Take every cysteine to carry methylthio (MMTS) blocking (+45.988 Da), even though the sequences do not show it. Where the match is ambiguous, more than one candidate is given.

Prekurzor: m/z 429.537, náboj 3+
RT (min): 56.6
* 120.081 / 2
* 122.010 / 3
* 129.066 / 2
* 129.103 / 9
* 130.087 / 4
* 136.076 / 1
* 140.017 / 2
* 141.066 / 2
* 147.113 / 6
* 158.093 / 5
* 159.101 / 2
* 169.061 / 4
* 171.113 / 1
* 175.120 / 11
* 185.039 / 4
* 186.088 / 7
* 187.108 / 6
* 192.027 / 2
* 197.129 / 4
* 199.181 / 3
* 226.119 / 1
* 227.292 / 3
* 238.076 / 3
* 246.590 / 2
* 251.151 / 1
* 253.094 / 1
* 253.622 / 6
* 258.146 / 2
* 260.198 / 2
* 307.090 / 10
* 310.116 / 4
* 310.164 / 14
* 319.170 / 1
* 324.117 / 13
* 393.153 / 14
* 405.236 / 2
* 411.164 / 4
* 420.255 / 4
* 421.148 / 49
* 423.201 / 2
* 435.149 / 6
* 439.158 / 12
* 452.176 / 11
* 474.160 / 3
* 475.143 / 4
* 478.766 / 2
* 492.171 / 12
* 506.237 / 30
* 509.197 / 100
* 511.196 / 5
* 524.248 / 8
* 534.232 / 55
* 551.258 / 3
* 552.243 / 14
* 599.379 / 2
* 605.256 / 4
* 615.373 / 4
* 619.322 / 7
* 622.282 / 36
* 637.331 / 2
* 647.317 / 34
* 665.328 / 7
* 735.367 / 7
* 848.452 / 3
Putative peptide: EGDHIIIGQCR
P(correct): 0.50
Other possibilities: EGDHLIIGQCR, 0.50
Explained peaks (top candidate): {"158.09": "y1-NH3", "169.06": "b2-H2O", "171.11": "int. IG", "175.12": "y1", "186.09": "int. GQ", "246.59": "y4-NH3++", "251.15": "int. HI", "253.09": "int. DH", "307.09": "y2-NH3", "310.12": "int. GDH", "324.12": "y2", "411.16": "a4", "421.15": "b4-H2O", "423.20": "int. GDHI", "435.15": "y3-NH3", "439.16": "b4", "452.18": "y3", "492.17": "y4-NH3", "509.20": "y4", "524.25": "a5", "534.23": "b5-H2O", "552.24": "b5", "605.26": "y5-NH3", "622.28": "y5", "637.33": "a6", "647.32": "b6-H2O", "665.33": "b6", "735.37": "y6", "848.45": "y7"}

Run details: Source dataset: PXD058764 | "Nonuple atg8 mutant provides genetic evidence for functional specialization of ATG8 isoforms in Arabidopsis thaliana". Sample organism: Arabidopsis thaliana. Experimental condition: strain: Col-0; material: seedlings, 7-day-old; extract: streptavidin pull-down of biotinylated proteins, on-bead trypsin digest. Proteins were cut into peptides with trypsin. Measured on Orbitrap Exploris 480 (HCD).